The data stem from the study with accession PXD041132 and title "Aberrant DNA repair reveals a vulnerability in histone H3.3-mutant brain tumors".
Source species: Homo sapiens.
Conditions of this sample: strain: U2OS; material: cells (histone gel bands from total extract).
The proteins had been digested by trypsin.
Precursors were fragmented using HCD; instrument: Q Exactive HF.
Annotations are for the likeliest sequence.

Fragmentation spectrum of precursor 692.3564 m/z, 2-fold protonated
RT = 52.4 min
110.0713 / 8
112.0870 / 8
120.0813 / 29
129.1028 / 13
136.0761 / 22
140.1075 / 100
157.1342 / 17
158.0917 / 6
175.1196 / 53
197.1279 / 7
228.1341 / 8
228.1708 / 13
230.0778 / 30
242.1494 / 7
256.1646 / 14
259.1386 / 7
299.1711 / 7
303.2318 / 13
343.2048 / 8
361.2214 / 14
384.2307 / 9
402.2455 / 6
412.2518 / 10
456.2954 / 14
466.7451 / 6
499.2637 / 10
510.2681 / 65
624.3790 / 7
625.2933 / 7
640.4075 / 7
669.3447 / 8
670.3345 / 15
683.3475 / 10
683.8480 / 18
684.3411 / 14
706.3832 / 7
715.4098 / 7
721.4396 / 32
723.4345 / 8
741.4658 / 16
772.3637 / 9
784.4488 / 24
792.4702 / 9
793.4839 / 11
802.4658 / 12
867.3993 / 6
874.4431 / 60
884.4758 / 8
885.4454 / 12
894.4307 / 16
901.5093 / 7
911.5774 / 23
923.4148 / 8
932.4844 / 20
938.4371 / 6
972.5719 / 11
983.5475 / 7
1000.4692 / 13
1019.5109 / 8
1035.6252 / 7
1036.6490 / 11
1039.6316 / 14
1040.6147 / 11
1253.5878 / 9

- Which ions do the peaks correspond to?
  175.1196 [y1] | 510.2681 [y4] | 625.2933 [y5] | 772.3637 [y6] | 885.4454 [y7] | 1000.4692 [y8] | 228.1341 [b2] | 384.2307 [b3] | 499.2637 [b4] | 874.4431 [b7] | 158.0917 [y1-NH3] | 259.1386 [y2-NH3] | 1253.5878 [y10-NH3] | 683.3475 [parent-H2O^2] | 683.8480 [parent-NH3^2] | 112.0870 [immonium R-NH3] | 120.0813 [immonium F]

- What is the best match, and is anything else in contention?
  INRDLFDFSTR (99%)

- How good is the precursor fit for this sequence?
  The calculated m/z equals 692.3544; accordingly, the error equals +2.9 ppm.

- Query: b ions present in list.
  b2, b3, b4 and b7.

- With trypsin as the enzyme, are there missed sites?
  Uncut after R3; total 1.